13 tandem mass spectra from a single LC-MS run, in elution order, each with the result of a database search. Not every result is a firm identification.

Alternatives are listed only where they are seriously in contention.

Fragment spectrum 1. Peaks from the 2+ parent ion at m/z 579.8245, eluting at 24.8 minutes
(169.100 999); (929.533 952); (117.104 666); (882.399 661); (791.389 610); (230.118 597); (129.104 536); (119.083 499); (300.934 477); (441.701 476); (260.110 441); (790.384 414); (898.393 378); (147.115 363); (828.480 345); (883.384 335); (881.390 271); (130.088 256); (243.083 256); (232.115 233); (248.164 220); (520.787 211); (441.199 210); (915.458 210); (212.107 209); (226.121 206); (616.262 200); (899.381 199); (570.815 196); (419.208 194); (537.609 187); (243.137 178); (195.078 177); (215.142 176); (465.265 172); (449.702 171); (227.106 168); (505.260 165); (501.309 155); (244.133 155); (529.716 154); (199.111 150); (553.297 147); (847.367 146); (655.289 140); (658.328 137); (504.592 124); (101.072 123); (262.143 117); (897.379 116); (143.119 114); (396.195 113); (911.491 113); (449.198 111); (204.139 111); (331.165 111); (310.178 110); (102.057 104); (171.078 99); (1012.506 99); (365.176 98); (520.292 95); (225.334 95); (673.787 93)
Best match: TQTGNRPGVTK
Probability: 98%
Molecular formula: C47H83N17O17 | Neutral mass: 1157.634 Da
Fragment ions: 929.533 is y9 | 230.118 is b2 | 129.104 is y1-18 | 147.115 is y1 | 828.480 is y8 | 130.088 is y1-17 | 248.164 is y2 | 520.787 is y10-17^2+ | 212.107 is b2-18 | 570.815 is prec-18^2+ | 465.265 is y9^2+ | 501.309 is y5 | 658.328 is b6 | 101.072 is Imm-Q | 911.491 is b9 | 331.165 is b3 | 1012.506 is b10 | 520.292 is y10-18^2+

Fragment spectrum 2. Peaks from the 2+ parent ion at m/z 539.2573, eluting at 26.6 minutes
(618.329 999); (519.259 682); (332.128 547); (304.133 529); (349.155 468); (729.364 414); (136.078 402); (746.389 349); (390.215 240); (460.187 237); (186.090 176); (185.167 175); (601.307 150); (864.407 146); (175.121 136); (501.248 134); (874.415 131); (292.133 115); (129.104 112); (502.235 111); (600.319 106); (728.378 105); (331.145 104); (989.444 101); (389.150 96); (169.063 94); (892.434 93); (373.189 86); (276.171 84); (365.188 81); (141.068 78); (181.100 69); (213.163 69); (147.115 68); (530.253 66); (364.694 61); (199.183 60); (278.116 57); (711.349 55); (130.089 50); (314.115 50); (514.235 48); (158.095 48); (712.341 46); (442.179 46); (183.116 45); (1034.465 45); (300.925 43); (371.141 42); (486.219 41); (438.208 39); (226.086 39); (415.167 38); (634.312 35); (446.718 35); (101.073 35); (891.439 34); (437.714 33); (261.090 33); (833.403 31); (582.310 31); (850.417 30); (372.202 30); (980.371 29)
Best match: ANYQ[Ammonia-loss]VENTR
Probability: 75%
Neutral mass: 1076.500 Da
Fragment ions: 618.329 is y5 | 519.259 is y4 | 332.128 is b3-17 | 349.155 is b3 | 729.364 is y6 | 136.078 is Imm-Y | 390.215 is y3 | 460.187 is b4 | 186.090 is b2 | 601.307 is y5-17 | 175.121 is y1 | 501.248 is y4-18 | 874.415 is y7-18 | 502.235 is y4-17 | 600.319 is y5-18 | 331.145 is b3-18 | 989.444 is y8-17 | 389.150 is int. NYQ[Ammonia-loss] | 169.063 is b2-17 | 892.434 is y7 | 373.189 is y3-17 | 276.171 is y2 | 365.188 is y6^2+ | 530.253 is prec-18^2+ | 278.116 is int. NY | 711.349 is y6-18 | 158.095 is a2 | 712.341 is y6-17 | 442.179 is b4-18 | 438.208 is y7-17^2+ | 446.718 is y7^2+ | 437.714 is y7-18^2+ | 372.202 is y3-18

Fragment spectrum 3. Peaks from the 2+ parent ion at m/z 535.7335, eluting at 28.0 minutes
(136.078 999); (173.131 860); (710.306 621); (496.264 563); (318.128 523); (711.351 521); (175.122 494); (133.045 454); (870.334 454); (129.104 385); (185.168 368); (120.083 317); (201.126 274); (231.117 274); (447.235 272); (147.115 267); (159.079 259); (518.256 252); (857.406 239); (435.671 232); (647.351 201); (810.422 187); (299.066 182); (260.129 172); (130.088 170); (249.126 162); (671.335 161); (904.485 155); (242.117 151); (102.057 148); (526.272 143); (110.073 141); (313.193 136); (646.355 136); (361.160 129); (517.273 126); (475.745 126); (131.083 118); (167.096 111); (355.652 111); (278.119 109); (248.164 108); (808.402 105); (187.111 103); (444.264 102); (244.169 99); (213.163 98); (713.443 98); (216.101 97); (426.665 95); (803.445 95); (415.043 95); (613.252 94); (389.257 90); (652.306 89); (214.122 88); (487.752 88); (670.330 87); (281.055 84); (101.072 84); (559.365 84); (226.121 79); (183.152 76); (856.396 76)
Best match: TVC[Carbamidomethyl]PYC[Carbamidomethyl]DR
Probability: 95%
Molecular formula: C43H67N13O15S2 | Neutral mass: 1069.452 Da
Fragment ions: 136.078 is Imm-Y | 173.131 is a2 | 710.306 is y5 | 175.122 is y1 | 133.045 is Imm-C(cam) | 870.334 is y6 | 201.126 is b2 | 435.671 is y6^2+ | 361.160 is b3 | 355.652 is y5^2+ | 426.665 is y6-18^2+ | 613.252 is y4

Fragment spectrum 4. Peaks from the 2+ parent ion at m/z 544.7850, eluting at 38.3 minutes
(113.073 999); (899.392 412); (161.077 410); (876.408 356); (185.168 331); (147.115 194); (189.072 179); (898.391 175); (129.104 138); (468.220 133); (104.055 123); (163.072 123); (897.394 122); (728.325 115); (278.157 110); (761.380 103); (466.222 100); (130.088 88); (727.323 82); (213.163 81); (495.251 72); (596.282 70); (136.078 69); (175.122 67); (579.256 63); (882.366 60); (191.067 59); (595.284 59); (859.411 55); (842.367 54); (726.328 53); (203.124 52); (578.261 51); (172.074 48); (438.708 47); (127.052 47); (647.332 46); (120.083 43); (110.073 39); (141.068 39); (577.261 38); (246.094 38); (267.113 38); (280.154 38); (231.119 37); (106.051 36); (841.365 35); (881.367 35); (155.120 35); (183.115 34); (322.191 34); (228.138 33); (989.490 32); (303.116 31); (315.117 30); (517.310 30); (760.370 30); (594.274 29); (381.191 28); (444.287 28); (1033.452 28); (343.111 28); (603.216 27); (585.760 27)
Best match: VIDNTSHFR
Probability: 99%
Molecular formula: C47H73N15O15 | Neutral mass: 1087.555 Da
Fragment ions: 876.408 is y7 | 185.168 is a2 | 761.380 is y6 | 213.163 is b2 | 495.251 is y8^2+ | 175.122 is y1 | 438.708 is y7^2+ | 647.332 is y5 | 120.083 is Imm-F | 110.073 is Imm-H | 322.191 is y2 | 989.490 is y8 | 381.191 is y6^2+

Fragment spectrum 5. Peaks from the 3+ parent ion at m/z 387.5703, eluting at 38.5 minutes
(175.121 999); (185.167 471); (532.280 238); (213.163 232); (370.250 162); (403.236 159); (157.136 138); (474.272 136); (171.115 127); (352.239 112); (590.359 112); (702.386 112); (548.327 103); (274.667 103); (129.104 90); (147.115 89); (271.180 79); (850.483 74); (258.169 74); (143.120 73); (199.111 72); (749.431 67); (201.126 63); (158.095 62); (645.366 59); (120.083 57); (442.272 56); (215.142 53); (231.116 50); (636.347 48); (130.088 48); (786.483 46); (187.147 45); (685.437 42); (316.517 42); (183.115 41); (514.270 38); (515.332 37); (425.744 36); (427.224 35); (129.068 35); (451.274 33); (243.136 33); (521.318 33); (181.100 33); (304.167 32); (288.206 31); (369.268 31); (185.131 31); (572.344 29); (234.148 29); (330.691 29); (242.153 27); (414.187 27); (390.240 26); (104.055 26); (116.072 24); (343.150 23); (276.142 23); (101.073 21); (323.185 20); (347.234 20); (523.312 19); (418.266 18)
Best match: VLPTLDVM[Oxidation]KK via the M+1 peak
Probability: 99%
Molecular formula: C52H94N12O15S | Neutral mass: 1159.689 Da (M+1 peak)
Fragment ions: 185.167 is a2 | 213.163 is b2 | 474.272 is y8^2+ | 129.104 is y1-18 | 147.115 is y1 | 850.483 is y7 | 749.431 is y6 | 442.272 is y8-64^2+ | 636.347 is y5 | 130.088 is y1-17 | 786.483 is y7-64 | 685.437 is y6-64 | 316.517 is y8^3+ | 425.744 is y7^2+ | 427.224 is int. PTLD | 521.318 is y4 | 572.344 is y5-64 | 104.055 is Imm-M

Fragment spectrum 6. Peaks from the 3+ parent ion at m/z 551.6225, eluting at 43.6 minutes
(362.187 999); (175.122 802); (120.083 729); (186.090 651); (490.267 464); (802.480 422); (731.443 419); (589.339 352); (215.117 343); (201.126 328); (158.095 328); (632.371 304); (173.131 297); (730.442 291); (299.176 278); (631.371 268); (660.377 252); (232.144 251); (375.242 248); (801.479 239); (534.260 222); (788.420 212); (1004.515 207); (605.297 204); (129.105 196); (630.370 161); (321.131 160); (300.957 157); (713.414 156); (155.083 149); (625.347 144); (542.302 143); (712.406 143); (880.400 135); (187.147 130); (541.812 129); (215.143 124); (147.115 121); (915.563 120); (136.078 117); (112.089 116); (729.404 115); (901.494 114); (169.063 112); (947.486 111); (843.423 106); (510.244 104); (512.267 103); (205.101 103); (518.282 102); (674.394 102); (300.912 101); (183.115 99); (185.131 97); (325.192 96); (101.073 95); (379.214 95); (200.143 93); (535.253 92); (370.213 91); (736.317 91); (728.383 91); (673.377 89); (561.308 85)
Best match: M[Oxidation]FDKVDQLAVN[Deamidated]SIR
Probability: 99%
Molecular formula: C71H117N19O24S | Neutral mass: 1651.846 Da
Fragment ions: 175.122 is y1 | 120.083 is Imm-F | 490.267 is y4 | 589.339 is y5 | 158.095 is y1-17 | 660.377 is y6 | 375.242 is y3 | 880.400 is b7 | 112.089 is Imm-R-17 | 101.073 is Imm-Q

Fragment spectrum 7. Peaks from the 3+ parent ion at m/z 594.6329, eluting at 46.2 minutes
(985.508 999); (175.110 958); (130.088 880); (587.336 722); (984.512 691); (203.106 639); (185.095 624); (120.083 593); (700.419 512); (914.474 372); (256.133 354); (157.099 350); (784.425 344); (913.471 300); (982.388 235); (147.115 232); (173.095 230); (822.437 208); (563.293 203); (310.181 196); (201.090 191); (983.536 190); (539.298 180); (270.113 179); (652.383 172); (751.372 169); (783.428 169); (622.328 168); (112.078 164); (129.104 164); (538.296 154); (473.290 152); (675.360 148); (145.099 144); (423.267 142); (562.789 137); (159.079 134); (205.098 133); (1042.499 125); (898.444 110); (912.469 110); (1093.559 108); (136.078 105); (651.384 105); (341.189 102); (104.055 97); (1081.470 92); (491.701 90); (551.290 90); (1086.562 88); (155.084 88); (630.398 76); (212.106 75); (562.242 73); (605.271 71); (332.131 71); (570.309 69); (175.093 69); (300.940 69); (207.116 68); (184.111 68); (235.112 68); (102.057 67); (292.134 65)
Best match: M[Oxidation]KAEEFDDVINANLR via the M+1 peak
Probability: 85%
Molecular formula: C75H121N21O27S | Neutral mass: 1780.877 Da (M+1 peak)
Fragment ions: 587.336 is y5 | 120.083 is Imm-F | 700.419 is y6 | 982.388 is b8 | 473.290 is y4 | 104.055 is Imm-M | 1081.470 is b9 | 491.701 is b8^2+ | 605.271 is b5 | 570.309 is y5-17 | 102.057 is Imm-E

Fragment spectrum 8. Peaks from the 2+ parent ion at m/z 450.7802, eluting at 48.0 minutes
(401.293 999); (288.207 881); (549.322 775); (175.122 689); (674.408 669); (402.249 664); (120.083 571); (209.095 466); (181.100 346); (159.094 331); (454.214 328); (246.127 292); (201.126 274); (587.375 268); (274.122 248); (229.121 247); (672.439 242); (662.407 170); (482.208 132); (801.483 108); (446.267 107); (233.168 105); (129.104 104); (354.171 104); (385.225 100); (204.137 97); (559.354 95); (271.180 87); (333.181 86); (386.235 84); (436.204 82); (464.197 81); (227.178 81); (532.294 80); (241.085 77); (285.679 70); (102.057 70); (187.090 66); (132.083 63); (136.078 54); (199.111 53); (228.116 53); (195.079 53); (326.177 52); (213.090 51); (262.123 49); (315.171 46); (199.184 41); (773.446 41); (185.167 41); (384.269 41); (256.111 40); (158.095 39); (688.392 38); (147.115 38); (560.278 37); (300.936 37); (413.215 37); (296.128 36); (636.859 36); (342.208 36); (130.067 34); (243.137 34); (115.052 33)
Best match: VELLLEGK
Probability: 90%
Molecular formula: C41H73N9O13 | Neutral mass: 899.546 Da
Fragment ions: 201.126 is a2 | 229.121 is b2 | 672.439 is y6 | 801.483 is y7 | 446.267 is y4 | 129.104 is y1-18 | 204.137 is y2 | 559.354 is y5 | 333.181 is y3 | 102.057 is Imm-E | 315.171 is y3-18 | 147.115 is y1 | 342.208 is b3

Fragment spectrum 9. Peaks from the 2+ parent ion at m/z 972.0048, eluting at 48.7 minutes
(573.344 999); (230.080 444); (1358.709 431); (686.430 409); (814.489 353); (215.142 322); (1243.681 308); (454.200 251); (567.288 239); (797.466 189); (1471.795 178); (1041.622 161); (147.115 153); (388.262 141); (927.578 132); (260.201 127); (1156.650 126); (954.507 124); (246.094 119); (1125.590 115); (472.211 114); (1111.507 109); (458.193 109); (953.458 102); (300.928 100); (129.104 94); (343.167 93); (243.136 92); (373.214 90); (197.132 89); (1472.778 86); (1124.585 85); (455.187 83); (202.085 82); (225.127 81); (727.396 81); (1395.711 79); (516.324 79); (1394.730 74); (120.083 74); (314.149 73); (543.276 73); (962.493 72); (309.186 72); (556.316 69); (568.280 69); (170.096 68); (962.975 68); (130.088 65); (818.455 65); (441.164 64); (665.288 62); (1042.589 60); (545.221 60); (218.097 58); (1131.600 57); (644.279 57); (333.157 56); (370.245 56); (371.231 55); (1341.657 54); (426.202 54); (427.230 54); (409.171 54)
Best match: EIN[Deamidated]NLDSDNIQIGQQLK
Probability: 70%
Close rivals: EINN[Deamidated]LDSDNIQIGQQLK (prob. 25%)
Neutral mass: 1941.995 Da
Fragment ions (best match): 573.344 is y5 | 230.080 is int. N[Deamidated]N | 1358.709 is y12 | 686.430 is y6 | 814.489 is y7 | 215.142 is a2 | 1243.681 is y11 | 454.200 is b4-18 | 567.288 is b5-18 | 797.466 is y7-17 | 1471.795 is y13 | 1041.622 is y9 | 147.115 is y1 | 388.262 is y3 | 927.578 is y8 | 260.201 is y2 | 1156.650 is y10 | 472.211 is b4 | 1111.507 is b10-18 | 458.193 is int. N[Deamidated]NLD | 129.104 is y1-18 | 343.167 is int. IN[Deamidated]N | 243.136 is b2 | 455.187 is b4-17 | 202.085 is int. N[Deamidated]N-28 | 225.127 is b2-18 | 727.396 is y13-18^2+ | 516.324 is y4 | 314.149 is int. GQQ | 556.316 is y5-17 | 130.088 is y1-17 | 371.231 is y3-17

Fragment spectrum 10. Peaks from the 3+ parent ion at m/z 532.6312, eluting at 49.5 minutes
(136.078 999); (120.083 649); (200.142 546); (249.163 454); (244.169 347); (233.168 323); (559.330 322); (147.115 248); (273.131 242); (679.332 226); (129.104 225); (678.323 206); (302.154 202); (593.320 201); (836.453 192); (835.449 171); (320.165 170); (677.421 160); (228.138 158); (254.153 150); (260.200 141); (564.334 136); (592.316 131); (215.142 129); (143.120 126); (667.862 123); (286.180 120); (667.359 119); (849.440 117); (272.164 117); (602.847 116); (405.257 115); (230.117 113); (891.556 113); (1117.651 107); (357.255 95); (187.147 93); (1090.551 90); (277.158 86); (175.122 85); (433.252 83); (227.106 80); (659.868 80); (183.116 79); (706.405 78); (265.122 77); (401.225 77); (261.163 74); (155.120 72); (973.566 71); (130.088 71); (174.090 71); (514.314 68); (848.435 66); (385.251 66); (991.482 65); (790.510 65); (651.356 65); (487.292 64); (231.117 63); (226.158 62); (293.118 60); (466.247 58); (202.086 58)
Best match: YLNSPETLLFNKR via the M+1 peak
Probability: 98%
Molecular formula: C73H115N19O21 | Neutral mass: 1594.872 Da (M+1 peak)
Fragment ions: 136.078 is Imm-Y | 120.083 is Imm-F | 249.163 is a2 | 559.330 is y9^2+ | 677.421 is y5 | 564.334 is y4 | 602.847 is y10^2+ | 891.556 is y7 | 1117.651 is y9 | 277.158 is b2 | 175.122 is y1 | 659.868 is y11^2+ | 790.510 is y6 | 651.356 is y11-17^2+

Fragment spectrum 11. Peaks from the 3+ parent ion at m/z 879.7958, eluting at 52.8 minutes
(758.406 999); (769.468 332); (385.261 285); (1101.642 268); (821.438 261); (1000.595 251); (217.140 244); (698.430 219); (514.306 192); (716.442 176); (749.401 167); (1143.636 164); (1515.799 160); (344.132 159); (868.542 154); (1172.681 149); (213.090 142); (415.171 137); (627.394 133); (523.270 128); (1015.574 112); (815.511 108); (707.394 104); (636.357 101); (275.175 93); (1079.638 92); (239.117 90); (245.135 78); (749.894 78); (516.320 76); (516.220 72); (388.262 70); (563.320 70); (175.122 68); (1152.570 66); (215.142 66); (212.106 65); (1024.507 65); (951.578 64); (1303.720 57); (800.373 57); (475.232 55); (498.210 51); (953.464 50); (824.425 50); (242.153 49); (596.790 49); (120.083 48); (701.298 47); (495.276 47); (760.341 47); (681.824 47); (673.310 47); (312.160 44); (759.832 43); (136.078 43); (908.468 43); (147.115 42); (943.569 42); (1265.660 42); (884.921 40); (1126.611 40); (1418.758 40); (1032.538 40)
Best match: THNGIIANPNC[Carbamidomethyl]STIQM[Oxidation]VAALEPIR via the M+1 peak
Probability: 99%
Molecular formula: C111H186N34O36S2 | Neutral mass: 2636.366 Da (M+1 peak)
Fragment ions: 769.468 is y7 | 385.261 is y3 | 821.438 is b8 | 698.430 is y6 | 514.306 is y4 | 1143.636 is y10 | 868.542 is y8 | 627.394 is y5 | 523.270 is b5 | 1015.574 is y9 | 707.394 is b7 | 636.357 is b6 | 1079.638 is y10-64 | 239.117 is b2 | 563.320 is y10-18^2+ | 175.122 is y1 | 951.578 is y9-64 | 242.153 is int. VAA | 596.790 is b11^2+ | 495.276 is a5 | 681.824 is b13-18^2+ | 673.310 is int. PNC[Carbamidomethyl]STI | 908.468 is y16^2+ | 884.921 is b16^2+ | 1126.611 is y10-17 | 1032.538 is b10

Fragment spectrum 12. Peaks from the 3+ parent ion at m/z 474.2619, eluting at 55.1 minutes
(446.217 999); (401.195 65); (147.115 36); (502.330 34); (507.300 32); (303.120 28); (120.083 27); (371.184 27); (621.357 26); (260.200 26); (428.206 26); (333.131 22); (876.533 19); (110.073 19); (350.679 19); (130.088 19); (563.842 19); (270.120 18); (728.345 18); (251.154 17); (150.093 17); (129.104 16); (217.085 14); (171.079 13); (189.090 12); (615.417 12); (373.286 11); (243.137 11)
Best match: ILEEQDLSTLMK via the M+1 peak
Probability: 55%
Close rivals: HYTDKETTALLK via the M+1 peak (prob. 10%)
Neutral mass: 1419.764 Da (M+1 peak)
Fragment ions (best match): 147.115 is y1 | 130.088 is y1-17 | 728.345 is b6

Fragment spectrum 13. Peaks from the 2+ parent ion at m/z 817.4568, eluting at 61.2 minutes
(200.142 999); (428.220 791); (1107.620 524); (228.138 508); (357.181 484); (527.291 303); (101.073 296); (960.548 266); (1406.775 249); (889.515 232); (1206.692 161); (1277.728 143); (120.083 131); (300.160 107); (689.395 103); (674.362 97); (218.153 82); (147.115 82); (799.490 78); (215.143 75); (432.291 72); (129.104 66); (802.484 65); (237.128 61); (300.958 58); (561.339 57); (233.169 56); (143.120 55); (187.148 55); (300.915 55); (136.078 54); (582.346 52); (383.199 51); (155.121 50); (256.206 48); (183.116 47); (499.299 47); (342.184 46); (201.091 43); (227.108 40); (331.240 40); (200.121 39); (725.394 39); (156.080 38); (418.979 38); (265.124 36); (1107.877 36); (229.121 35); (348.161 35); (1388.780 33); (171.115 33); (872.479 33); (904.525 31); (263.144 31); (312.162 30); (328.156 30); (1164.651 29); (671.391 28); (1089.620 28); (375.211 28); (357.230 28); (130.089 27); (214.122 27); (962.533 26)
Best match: [Carbamidomethyl]-AVEAVFASIQETLAK
Probability: 75%
Neutral mass: 1632.899 Da
Fragment ions: 200.142 is a2 | 428.220 is b4 | 1107.620 is y10 | 228.138 is b2 | 357.181 is b3 | 527.291 is b5 | 101.073 is a1 | 960.548 is y9 | 1406.775 is y13 | 889.515 is y8 | 1206.692 is y11 | 1277.728 is y12 | 120.083 is Imm-F | 300.160 is int. VEA | 689.395 is y6 | 674.362 is b6 | 218.153 is y2 | 147.115 is y1 | 215.143 is int. TL | 432.291 is y4 | 129.104 is y1-18 | 802.484 is y7 | 143.120 is int. AV-28 | 187.148 is int. TL-28 | 201.091 is int. EA | 331.240 is y3 | 229.121 is int. VE | 171.115 is int. AV | 872.479 is y8-17 | 130.089 is y1-17

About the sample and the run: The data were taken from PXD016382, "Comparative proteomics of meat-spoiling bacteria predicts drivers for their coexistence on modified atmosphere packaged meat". Experimental condition: material: bacterial cells; medium: meat simulation medium; time: exponential growth phase. Peptides were produced with trypsin as the protease. Setup: Q Exactive HF-X, HCD.